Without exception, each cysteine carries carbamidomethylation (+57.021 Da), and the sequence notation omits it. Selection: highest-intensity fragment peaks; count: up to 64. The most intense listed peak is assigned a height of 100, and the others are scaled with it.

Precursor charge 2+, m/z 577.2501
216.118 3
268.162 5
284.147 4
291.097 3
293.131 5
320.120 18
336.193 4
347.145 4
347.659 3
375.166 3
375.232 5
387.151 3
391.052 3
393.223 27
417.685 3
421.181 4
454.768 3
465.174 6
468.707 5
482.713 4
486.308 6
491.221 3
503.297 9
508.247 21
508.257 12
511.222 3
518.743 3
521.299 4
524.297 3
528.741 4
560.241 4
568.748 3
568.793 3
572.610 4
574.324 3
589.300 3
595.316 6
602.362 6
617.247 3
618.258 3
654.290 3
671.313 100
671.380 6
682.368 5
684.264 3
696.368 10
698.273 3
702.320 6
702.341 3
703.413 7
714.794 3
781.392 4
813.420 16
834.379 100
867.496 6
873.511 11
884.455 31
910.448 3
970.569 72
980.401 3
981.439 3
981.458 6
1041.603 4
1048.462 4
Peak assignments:
mz,ion
320.120,b(3)
393.223,y(3)
417.685,y(6)(2+)
465.174,b(4)-H2O
482.713,y(7)-NH3(2+)
491.221,y(7)(2+)
508.247,y(4)
511.222,y(8)-NH3(2+)
568.748,p-NH3(2+)
654.290,y(5)-NH3
671.313,y(5)
834.379,y(6)
981.439,y(7)
Proposed sequence: DGFYYDFAR [confident, 99%]
Formula: C55H68N12O16 | Precursor mass error: -1.7 ppm | Intensity explained: 46% | Backbone bonds with an ion: 5 of 8 | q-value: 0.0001 | Protein match: Threonine--tRNA ligase (thrS, B8GZS7) | Precursor neutral mass: 1152.486 Da | Cleavage: one end was not made by the enzyme | Stretches of unproven order: D1-G2, F7-R9

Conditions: Species of origin: Caulobacter vibrioides NA1000. Peptides were produced with trypsin as the protease. The mass spectrometer was timsTOF Pro.